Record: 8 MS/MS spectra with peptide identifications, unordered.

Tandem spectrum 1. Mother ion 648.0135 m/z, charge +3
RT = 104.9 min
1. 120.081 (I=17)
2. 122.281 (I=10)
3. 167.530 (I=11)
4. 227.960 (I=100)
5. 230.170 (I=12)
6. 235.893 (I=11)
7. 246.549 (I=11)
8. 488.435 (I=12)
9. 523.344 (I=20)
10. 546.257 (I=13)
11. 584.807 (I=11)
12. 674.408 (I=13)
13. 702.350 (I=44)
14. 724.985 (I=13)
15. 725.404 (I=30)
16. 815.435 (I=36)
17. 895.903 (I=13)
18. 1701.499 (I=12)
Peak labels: [(120.081, "immonium F"), (230.170, "intact tag"), (523.344, "y2"), (702.350, "b4"), (725.404, "y4"), (815.435, "b5")]
Sequences that fit:
* [+229.1629]-ELDDLMASLSDFK[+229.1629] (strong, 90%)
Modified residues: a TMT 6/10/11-plex tag on the N-terminus and a TMT 6/10/11-plex tag on K13; Elemental formula: C80[13C]8H142N16[15N]2O28S; Precursor mass error: +0.8 ppm; Observed mass: 1941.019 Da; Residues the ladder does not order: E1-D4, M6-L9, S10-D11, F12-K13

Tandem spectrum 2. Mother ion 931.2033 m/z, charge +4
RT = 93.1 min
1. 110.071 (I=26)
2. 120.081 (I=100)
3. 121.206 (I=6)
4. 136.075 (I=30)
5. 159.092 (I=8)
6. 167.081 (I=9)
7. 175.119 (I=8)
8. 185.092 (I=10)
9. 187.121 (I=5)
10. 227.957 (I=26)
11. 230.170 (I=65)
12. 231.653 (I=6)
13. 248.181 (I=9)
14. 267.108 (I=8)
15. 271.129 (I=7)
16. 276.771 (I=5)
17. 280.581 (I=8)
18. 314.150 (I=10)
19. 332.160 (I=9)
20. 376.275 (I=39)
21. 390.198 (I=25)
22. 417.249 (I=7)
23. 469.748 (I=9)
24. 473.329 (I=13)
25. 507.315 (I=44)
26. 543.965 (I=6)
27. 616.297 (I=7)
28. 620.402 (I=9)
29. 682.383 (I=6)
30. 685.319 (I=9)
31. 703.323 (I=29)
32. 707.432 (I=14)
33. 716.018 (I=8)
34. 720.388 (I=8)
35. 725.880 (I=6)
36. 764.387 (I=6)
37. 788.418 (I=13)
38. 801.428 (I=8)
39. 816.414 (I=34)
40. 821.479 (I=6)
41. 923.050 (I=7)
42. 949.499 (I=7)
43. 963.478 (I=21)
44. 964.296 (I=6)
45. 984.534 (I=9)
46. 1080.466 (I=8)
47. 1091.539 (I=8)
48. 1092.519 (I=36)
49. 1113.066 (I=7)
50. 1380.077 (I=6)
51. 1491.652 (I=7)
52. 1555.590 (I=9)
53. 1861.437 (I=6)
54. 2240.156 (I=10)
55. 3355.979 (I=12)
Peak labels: [(110.071, "immonium H"), (120.081, "immonium F"), (136.075, "immonium Y"), (167.081, "int. PS-H2O"), (185.092, "int. PS"), (230.170, "intact tag"), (267.108, "int. HE"), (314.150, "int. PSF-H2O"), (332.160, "int. PSF"), (376.275, "y1"), (390.198, "b1"), (507.315, "y2"), (616.297, "b3"), (620.402, "y3"), (685.319, "b4-H2O"), (703.323, "b4"), (707.432, "y4"), (788.418, "a5"), (816.414, "b5"), (821.479, "y5"), (963.478, "b6"), (984.534, "y6"), (1091.539, "b7")]
Sequences that fit:
* [+229.1629]-C[+57.0215]PESLFQPSFLGM[+15.9949]EAC[+57.0215]GIHETTYNSIMK[+229.1629] (strong, 90%)
Modified residues: a TMT 6/10/11-plex tag on the N-terminus, carbamidomethylation on C1, oxidation on M13, carbamidomethylation on C16 and a TMT 6/10/11-plex tag on K28; Elemental formula: C157[13C]8H255N37[15N]2O50S4; Precursor mass error: +3.7 ppm; Observed mass: 3720.784 Da; Residues the ladder does not order: P2-E3, P8-T22

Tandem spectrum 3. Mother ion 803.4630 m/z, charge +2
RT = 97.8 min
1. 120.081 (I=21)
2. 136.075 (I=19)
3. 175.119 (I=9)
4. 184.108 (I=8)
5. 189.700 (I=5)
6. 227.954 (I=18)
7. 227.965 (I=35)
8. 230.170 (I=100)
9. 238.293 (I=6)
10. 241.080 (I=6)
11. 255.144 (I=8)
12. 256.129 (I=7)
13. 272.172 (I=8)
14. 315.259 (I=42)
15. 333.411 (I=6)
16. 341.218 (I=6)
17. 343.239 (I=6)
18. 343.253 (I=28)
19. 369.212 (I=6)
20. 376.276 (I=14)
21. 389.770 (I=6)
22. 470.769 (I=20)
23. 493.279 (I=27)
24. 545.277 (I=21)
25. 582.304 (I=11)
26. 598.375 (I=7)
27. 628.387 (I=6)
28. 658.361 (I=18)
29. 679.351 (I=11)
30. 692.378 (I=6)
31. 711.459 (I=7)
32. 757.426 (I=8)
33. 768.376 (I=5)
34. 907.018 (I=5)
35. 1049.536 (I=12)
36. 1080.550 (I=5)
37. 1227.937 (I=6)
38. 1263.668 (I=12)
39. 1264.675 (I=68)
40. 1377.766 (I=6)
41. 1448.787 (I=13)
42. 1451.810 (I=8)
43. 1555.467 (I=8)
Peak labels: [(120.081, "immonium F"), (136.075, "immonium Y"), (175.119, "y1"), (230.170, "intact tag"), (255.144, "y2-NH3"), (256.129, "int. PAS"), (272.172, "y2"), (315.259, "a1"), (343.253, "b1"), (369.212, "int. PASI"), (582.304, "y4"), (598.375, "b4"), (711.459, "b5"), (1263.668, "y11")]
Sequences that fit:
* [+229.1629]-IPASILAEFYPR (very strong, 99%)
Modified residues: a TMT 6/10/11-plex tag on the N-terminus; Elemental formula: C74[13C]4H121N16[15N]O19; Precursor mass error: -0.9 ppm; Observed mass: 1604.911 Da; Residues the ladder does not order: P2-S4, L6-E8, F9-Y10

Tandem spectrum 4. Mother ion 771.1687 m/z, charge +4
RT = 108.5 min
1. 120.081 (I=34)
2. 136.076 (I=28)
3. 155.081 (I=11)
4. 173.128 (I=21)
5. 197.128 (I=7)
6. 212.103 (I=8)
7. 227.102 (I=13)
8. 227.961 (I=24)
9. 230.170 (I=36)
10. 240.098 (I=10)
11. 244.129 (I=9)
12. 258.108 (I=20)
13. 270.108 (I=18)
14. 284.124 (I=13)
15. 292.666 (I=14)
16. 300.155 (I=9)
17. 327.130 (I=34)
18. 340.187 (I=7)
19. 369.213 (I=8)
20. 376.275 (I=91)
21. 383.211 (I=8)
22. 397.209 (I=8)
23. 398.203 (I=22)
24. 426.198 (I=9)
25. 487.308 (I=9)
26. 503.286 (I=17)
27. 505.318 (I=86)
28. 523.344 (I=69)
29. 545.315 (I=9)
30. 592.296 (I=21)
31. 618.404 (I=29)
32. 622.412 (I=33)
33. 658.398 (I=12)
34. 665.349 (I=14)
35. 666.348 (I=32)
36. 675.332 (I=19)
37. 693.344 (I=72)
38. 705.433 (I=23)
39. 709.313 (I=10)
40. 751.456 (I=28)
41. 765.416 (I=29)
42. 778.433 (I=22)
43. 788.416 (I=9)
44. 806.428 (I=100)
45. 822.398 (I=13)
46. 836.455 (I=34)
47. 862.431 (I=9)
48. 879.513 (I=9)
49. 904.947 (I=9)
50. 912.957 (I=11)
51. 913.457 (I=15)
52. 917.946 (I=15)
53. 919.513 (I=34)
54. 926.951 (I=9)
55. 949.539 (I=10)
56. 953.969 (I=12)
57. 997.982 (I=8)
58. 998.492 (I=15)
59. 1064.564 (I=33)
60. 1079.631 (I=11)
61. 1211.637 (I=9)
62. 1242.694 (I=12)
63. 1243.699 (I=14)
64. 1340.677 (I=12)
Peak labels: [(120.081, "immonium F"), (136.076, "immonium Y"), (155.081, "int. PG"), (227.102, "int. PE"), (230.170, "intact tag"), (240.098, "int. QE-H2O"), (258.108, "int. QE"), (270.108, "int. PGD"), (284.124, "int. GPE"), (327.130, "int. PGDG"), (340.187, "int. PEL"), (376.275, "y1"), (397.209, "int. GPEL"), (426.198, "int. PGDGV"), (523.344, "y2"), (592.296, "b3"), (622.412, "y3"), (665.349, "a4"), (675.332, "b4-H2O"), (693.344, "b4"), (751.456, "y4"), (778.433, "a5"), (788.416, "b5-H2O"), (806.428, "b5"), (879.513, "y5"), (919.513, "b6"), (1079.631, "y7"), (1242.694, "y8"), (1243.699, "y8 M+1")]
Sequences that fit:
* [+229.1629]-TTC[+57.0215]TLIPGDGVGPELVYSLQEVFK[+229.1629] (strong, 90%)
Modified residues: a TMT 6/10/11-plex tag on the N-terminus, carbamidomethylation on C3 and a TMT 6/10/11-plex tag on K24; Elemental formula: C134[13C]8H227N29[15N]2O42S; Precursor mass error: -1.7 ppm; Observed mass: 3080.646 Da; Residues the ladder does not order: T1-C3, P7-V16, S18-L19

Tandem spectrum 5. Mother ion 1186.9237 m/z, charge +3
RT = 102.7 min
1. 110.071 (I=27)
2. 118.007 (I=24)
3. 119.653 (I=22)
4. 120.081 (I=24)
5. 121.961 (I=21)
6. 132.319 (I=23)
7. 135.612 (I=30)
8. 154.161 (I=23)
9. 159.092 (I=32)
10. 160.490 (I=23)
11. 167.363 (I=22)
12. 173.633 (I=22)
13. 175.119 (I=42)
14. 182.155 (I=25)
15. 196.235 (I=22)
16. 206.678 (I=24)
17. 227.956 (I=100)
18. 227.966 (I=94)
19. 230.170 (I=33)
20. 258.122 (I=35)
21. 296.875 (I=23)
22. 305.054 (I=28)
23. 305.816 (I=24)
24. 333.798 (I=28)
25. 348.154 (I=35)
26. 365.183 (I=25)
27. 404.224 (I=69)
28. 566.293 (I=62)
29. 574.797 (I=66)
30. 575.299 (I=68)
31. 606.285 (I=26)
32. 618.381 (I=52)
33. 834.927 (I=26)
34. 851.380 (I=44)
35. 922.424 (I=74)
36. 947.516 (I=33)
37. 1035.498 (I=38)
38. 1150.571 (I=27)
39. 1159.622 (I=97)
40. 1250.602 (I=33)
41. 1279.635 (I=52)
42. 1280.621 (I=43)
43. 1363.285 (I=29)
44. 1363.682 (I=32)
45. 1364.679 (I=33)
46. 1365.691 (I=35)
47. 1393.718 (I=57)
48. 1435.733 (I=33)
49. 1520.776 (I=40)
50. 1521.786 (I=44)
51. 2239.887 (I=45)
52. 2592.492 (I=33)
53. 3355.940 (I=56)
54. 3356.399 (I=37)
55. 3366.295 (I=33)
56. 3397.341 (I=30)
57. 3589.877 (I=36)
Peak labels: [(120.081, "immonium F"), (159.092, "immonium W"), (175.119, "y1"), (230.170, "intact tag"), (348.154, "int. FEA"), (404.224, "y3"), (606.285, "y5"), (618.381, "b3"), (851.380, "y8"), (922.424, "y9"), (947.516, "b6"), (1035.498, "y10"), (1250.602, "y12"), (1279.635, "b9"), (1363.682, "y13"), (1364.679, "y13 M+1"), (1365.691, "y13 M+2"), (1520.776, "b11"), (1521.786, "b11 M+1")]
Sequences that fit:
* [+229.1629]-FLQNTNNSMLQFEAAWALTNIASGTSDQTR (strong, 90%)
Modified residues: a TMT 6/10/11-plex tag on the N-terminus; Elemental formula: C151[13C]4H241N42[15N]O51S; Precursor mass error: +2.3 ppm; Observed mass: 3557.749 Da; Residues the ladder does not order: F1-Q3, N4-N6, N7-M9, L10-Q11, F12-A17, T19-N20, S23-T25, S26-D27, Q28-T29

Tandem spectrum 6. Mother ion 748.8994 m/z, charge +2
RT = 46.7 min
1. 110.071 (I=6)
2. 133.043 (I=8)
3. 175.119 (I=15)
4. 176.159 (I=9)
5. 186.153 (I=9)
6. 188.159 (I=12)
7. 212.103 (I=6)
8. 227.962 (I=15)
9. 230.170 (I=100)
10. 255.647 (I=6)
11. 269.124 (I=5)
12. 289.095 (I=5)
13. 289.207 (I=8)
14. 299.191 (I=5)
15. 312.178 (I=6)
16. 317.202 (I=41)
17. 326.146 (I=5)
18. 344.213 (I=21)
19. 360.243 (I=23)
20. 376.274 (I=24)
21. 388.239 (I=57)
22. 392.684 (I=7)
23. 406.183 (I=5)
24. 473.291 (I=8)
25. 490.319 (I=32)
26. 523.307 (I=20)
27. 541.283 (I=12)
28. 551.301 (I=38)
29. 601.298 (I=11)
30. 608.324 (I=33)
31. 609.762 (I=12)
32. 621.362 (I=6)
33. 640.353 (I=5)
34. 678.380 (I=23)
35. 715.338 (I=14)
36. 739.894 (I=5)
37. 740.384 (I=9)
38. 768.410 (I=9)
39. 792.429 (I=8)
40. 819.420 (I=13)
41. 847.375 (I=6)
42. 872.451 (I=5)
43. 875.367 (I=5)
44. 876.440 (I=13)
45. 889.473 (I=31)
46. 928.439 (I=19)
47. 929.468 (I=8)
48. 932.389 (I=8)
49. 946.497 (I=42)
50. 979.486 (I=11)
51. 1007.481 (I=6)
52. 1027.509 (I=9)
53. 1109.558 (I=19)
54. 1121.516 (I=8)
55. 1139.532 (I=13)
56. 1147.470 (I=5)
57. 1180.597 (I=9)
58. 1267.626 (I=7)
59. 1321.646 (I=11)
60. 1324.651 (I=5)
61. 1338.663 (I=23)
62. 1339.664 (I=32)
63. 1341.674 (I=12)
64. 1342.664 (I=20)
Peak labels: [(212.103, "int. PN"), (230.170, "intact tag"), (269.124, "int. GPN"), (289.207, "a1"), (317.202, "b1"), (326.146, "int. GPNG"), (360.243, "a2"), (376.274, "y1"), (388.239, "b2"), (473.291, "y2-NH3"), (490.319, "y2"), (523.307, "a3"), (551.301, "b3"), (608.324, "b4"), (621.362, "y3"), (678.380, "y4"), (739.894, "p-H2O²⁺"), (740.384, "p-NH3²⁺"), (792.429, "y5"), (819.420, "b6"), (872.451, "y6-NH3"), (876.440, "b7"), (889.473, "y6"), (929.468, "y7-NH3"), (946.497, "y7"), (979.486, "a8"), (1007.481, "b8"), (1109.558, "y8"), (1121.516, "b9"), (1180.597, "y9")]
Sequences that fit:
* [+229.1629]-SAYGPNGMNK[+229.1629] (very strong, 99%)
Modified residues: a TMT 6/10/11-plex tag on the N-terminus and a TMT 6/10/11-plex tag on K10; Elemental formula: C59[13C]8H107N15[15N]2O19S; Precursor mass error: -1.1 ppm; Observed mass: 1495.784 Da; Residues the ladder does not order: none

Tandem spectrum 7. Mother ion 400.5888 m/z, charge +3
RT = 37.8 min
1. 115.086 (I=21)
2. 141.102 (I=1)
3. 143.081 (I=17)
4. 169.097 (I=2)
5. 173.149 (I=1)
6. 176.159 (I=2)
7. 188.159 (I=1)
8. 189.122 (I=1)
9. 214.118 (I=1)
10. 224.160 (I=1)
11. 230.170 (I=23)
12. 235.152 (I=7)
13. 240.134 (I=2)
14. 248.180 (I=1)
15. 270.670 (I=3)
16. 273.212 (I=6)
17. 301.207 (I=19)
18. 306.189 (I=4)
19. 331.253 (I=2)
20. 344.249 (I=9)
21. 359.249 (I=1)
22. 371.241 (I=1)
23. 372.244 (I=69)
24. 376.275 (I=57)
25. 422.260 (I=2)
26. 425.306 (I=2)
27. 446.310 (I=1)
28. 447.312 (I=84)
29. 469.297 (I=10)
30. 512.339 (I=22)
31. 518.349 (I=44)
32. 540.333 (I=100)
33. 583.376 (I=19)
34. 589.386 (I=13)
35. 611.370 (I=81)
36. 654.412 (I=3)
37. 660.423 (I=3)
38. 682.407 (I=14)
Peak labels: [(115.086, "int. AA-CO"), (141.102, "int. AP-CO"), (143.081, "int. AA"), (169.097, "int. AP"), (214.118, "int. AAA"), (224.160, "y2²⁺"), (230.170, "intact tag"), (240.134, "int. APA"), (273.212, "a1"), (301.207, "b1"), (344.249, "a2"), (359.249, "y1-NH3"), (372.244, "b2"), (376.275, "y1"), (447.312, "y2"), (469.297, "b3"), (512.339, "a4"), (518.349, "y3"), (540.333, "b4"), (583.376, "a5"), (589.386, "y4"), (611.370, "b5"), (654.412, "a6"), (660.423, "y5"), (682.407, "b6")]
Sequences that fit:
* [+229.1629]-AAPAAAAAK[+229.1629] (very strong, 99%)
Modified residues: a TMT 6/10/11-plex tag on the N-terminus and a TMT 6/10/11-plex tag on K9; Elemental formula: C48[13C]8H96N12[15N]2O14; Precursor mass error: +0.5 ppm; Observed mass: 1198.745 Da; Residues the ladder does not order: none

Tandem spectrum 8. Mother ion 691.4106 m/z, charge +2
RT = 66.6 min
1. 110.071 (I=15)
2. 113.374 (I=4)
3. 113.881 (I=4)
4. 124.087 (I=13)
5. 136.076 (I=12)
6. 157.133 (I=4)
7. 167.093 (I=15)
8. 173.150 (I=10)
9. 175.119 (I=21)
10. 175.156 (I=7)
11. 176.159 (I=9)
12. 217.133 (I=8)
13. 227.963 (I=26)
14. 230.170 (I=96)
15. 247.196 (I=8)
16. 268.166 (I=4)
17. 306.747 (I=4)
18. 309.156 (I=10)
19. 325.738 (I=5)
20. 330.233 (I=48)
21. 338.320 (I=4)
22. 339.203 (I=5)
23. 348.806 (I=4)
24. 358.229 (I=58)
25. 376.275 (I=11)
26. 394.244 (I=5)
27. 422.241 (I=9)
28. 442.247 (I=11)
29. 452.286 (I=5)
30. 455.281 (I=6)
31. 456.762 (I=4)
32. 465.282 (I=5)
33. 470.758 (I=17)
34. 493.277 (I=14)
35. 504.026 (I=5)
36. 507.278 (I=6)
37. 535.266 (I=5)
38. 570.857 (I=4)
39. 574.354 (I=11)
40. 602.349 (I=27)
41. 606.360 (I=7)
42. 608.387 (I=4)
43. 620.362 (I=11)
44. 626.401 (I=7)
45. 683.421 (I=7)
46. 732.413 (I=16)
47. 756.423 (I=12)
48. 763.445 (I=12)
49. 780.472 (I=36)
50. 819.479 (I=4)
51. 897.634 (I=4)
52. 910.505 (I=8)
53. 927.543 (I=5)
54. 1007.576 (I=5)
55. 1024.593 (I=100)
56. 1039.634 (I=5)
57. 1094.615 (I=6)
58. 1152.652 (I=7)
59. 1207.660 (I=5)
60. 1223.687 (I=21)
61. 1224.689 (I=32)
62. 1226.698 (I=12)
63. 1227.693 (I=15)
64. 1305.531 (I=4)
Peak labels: [(175.119, "y1"), (230.170, "intact tag"), (268.166, "int. PGL"), (309.156, "int. PGPG"), (330.233, "a1"), (339.203, "int. PGLA"), (358.229, "b1"), (422.241, "int. PGPGL"), (452.286, "int. PGLAI"), (455.281, "b2"), (493.277, "int. PGPGLA"), (574.354, "a3"), (602.349, "b3"), (626.401, "y6"), (683.421, "y7"), (756.423, "b5"), (763.445, "y8-NH3"), (780.472, "y8"), (910.505, "b7"), (927.543, "y9"), (1007.576, "y10-NH3"), (1024.593, "y10"), (1094.615, "b9")]
Sequences that fit:
* [+229.1629]-QPFPGPGLAIR (very strong, 99%)
Modified residues: a TMT 6/10/11-plex tag on the N-terminus; Elemental formula: C62[13C]4H105N16[15N]O15; Precursor mass error: -1.0 ppm; Observed mass: 1380.807 Da; Residues the ladder does not order: P6-G7, L8-A9

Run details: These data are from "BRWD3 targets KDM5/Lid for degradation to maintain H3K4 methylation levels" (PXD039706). The specimen is from Drosophila melanogaster. Experimental condition: material: embryos; time: 18-24 h after egg laying; extract: anti-HA immunoprecipitation; mixed conditions: BRWD3-HA IP and Oregon-R control IP, 3 replicates each. Enzyme: trypsin. For these measurements the instrument was Orbitrap Fusion and fragmentation was done by HCD.